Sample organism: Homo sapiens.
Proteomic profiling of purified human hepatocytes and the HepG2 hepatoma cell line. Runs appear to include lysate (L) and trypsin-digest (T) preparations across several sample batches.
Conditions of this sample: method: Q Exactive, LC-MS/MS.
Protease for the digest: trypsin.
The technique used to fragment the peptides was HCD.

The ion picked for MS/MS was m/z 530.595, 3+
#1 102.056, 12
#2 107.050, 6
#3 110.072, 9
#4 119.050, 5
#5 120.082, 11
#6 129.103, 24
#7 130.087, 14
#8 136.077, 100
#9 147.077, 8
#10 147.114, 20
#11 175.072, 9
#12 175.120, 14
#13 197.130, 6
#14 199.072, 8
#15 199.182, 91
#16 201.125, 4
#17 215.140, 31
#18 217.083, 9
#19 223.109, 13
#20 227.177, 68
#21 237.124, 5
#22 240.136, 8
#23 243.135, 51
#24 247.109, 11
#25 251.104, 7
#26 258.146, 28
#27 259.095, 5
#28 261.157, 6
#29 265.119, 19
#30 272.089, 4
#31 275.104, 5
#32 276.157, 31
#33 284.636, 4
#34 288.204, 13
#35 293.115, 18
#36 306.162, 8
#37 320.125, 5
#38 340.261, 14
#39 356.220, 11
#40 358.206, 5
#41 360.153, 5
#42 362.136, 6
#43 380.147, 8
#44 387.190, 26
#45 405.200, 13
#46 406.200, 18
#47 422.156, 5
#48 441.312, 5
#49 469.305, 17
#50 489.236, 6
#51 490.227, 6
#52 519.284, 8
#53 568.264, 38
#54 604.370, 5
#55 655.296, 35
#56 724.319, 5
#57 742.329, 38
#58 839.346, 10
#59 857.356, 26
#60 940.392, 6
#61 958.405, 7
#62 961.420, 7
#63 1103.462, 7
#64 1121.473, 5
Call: LLLEYTDSSYEEK
Probability: 0.99
Other contenders: none found
Formula: C71H108N14O27 | Share of listed intensity explained: 87% | Cleavages seen: 11 of 12 | Neutral mass: 1588.763 Da | Stretches of unproven order: none
Interpreted peaks:
m/z 102.06: E immonium
m/z 129.10: y(1)-H2O
m/z 130.09: y(1)-NH3
m/z 136.08: Y immonium
m/z 147.08: internal-SS-CO
m/z 147.11: y(1)
m/z 175.07: internal-SS
m/z 199.07: internal-TD-H2O
m/z 199.18: a(2)
m/z 215.14: internal-LE-CO
m/z 217.08: internal-TD
m/z 223.11: internal-SY-CO
m/z 227.18: b(2)
m/z 237.12: internal-YT-CO
m/z 243.14: internal-LE
m/z 247.11: internal-YT-H2O
m/z 251.10: internal-SY
m/z 258.15: y(2)-H2O
m/z 259.10: internal-EE
m/z 265.12: internal-YT
m/z 275.10: internal-EY-H2O
m/z 276.16: y(2)
m/z 284.64: y(4) 2+
m/z 293.12: internal-EY
m/z 340.26: b(3)
m/z 356.22: internal-LLE
m/z 362.14: internal-YTD-H2O
m/z 380.15: internal-YTD
m/z 387.19: y(3)-H2O
m/z 405.20: y(3)
m/z 406.20: internal-LEY
m/z 422.16: internal-YEE
m/z 441.31: a(4)
m/z 469.31: b(4)
m/z 519.28: internal-LLEY
m/z 568.26: y(4)
m/z 655.30: y(5)
m/z 724.32: y(6)-H2O
m/z 742.33: y(6)
m/z 839.35: y(7)-H2O
m/z 857.36: y(7)
m/z 940.39: y(8)-H2O
m/z 958.41: y(8)
m/z 1103.46: y(9)-H2O
m/z 1121.47: y(9)